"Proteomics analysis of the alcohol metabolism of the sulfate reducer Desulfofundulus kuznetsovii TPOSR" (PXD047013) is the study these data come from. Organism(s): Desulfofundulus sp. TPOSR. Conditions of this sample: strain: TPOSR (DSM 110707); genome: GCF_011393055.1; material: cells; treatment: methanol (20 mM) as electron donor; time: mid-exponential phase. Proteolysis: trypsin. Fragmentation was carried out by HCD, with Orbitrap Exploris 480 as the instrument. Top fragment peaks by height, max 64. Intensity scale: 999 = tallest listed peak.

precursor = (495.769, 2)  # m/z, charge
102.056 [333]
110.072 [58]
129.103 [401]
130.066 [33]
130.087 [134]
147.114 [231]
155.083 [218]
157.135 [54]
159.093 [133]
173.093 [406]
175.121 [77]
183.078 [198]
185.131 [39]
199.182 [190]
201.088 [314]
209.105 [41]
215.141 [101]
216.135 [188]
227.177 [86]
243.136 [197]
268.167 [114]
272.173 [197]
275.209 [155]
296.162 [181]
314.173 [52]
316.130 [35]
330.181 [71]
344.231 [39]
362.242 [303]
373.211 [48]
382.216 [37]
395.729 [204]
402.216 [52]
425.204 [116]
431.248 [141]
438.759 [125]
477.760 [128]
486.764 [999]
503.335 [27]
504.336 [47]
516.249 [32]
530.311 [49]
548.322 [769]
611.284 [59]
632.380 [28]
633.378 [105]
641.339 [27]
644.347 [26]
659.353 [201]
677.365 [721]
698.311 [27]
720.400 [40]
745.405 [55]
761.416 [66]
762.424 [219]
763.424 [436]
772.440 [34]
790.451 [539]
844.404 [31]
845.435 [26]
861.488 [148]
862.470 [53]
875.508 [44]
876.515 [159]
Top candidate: EALEWSKK - confident
Mods: none; Theoretical neutral mass: 989.5182 Da; Bond coverage: 7 of 7
Interpreted peaks: 102.056 (a1), 129.103 (y1-18), 130.087 (y1-17), 147.114 (y1), 157.135 (int(AL-28)), 159.093 (immonium W), 173.093 (a2), 183.078 (b2-18), 185.131 (int(AL)), 201.088 (b2), 215.141 (int(LE-28)), 216.135 (int(SK)), 243.136 (int(LE)), 275.209 (y2), 296.162 (b3-18), 314.173 (b3), 316.130 (int(EW)), 330.181 (y5-18^2+), 344.231 (y3-18), 362.242 (y3), 395.729 (y6^2+), 402.216 (int(WSK)), 425.204 (b4-18), 431.248 (y7^2+), 486.764 (parent-18^2+), 516.249 (int(LEWS)), 530.311 (y4-18), 548.322 (y4), 611.284 (b5-18), 659.353 (y5-18), 677.365 (y5), 698.311 (b6-18), 772.440 (y6-18), 790.451 (y6), 861.488 (y7)